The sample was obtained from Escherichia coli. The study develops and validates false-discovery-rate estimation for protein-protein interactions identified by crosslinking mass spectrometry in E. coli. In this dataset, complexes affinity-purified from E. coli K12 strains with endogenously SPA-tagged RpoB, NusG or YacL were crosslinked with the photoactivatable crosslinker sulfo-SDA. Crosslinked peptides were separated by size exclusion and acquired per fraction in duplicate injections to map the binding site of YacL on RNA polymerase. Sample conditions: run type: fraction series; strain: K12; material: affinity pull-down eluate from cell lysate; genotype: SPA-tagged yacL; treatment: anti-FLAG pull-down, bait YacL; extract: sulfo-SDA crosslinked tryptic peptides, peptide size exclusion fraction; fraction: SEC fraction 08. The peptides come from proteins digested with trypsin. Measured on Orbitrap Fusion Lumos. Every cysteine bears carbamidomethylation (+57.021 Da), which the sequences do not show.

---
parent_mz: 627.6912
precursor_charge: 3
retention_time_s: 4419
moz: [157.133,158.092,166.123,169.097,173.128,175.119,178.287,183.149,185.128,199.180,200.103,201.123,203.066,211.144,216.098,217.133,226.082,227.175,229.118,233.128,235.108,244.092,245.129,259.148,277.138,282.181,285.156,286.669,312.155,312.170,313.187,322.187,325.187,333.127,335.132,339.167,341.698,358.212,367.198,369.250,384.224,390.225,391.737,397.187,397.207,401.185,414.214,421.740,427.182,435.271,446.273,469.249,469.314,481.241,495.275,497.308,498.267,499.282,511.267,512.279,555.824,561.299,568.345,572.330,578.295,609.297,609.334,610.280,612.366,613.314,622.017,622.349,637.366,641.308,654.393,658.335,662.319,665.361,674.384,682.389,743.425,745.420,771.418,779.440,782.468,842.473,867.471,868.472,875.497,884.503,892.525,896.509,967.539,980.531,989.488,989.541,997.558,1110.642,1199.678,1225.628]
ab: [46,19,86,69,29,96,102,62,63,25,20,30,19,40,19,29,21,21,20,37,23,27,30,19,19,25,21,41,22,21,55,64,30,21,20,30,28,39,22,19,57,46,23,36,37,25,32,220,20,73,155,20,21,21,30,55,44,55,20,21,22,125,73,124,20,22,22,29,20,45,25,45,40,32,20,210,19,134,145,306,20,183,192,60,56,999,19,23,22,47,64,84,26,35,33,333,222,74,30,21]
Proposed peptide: LAQALANPLFPALDSALR
Probability correct: 0.99
Modified residues: none | Chemical formula: C86H141N23O24 | Calculated mass: 1880.0520 Da | Precursor error: -0.1 ppm | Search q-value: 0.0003 | Organism: Escherichia coli | Observed mass: 1880.052 Da
Matched peaks:
| m/z | ion |
|---|---|
| 157.13 | a2 |
| 158.09 | y1-NH3 |
| 169.10 | internal PA |
| 175.12 | y1 |
| 183.15 | internal PL-CO |
| 185.13 | b2 |
| 200.10 | internal AQ |
| 201.12 | internal LD-CO |
| 203.07 | internal DS |
| 211.14 | internal PL |
| 217.13 | internal FP-CO |
| 229.12 | internal LD |
| 245.13 | internal FP |
| 282.18 | internal PAL |
| 313.19 | b3 |
| 325.19 | internal NPL |
| 358.21 | internal PLF |
| 367.20 | b4-NH3 |
| 384.22 | b4 |
| 397.21 | internal PALD |
| 421.74 | y8 2+ |
| 446.27 | y4 |
| 469.31 | a5 |
| 495.28 | y9 2+ |
| 497.31 | b5 |
| 561.30 | y5 |
| 568.35 | b6 |
| 622.02 | p-NH3 3+ |
| 622.35 | p-NH3 3+ iso1 |
| 654.39 | a7 |
| 665.36 | b7-NH3 |
| 674.38 | y6 |
| 682.39 | b7 |
| 745.42 | y7 |
| 779.44 | b8 |
| 842.47 | y8 |
| 875.50 | b9-NH3 |
| 892.53 | b9 |
| 989.54 | y9 |
| 1199.68 | y11 |